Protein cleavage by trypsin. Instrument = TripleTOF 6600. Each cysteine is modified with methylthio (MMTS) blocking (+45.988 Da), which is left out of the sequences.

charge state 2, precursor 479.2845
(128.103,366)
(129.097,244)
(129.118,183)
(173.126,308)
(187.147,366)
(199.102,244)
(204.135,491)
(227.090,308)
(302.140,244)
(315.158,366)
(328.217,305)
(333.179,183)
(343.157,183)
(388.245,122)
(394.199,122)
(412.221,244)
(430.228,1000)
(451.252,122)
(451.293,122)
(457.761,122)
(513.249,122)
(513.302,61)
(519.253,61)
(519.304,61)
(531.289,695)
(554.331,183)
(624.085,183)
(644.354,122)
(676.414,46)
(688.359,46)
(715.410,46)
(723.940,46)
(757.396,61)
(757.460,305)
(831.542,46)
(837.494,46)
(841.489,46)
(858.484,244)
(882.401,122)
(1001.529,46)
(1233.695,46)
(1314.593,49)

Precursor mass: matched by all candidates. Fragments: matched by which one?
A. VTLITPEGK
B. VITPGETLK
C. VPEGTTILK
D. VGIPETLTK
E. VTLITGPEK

A, which is VTLITPEGK.

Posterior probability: 0.99
Fragment ions:
ion	m/z
a2	173.126
y2	204.135
y3-H2O	315.158
y3	333.179
y4-H2O	412.221
y4	430.228
y5-H2O	513.249
y5	531.289
y6	644.354
y7	757.460
y8-NH3	841.489
y8	858.484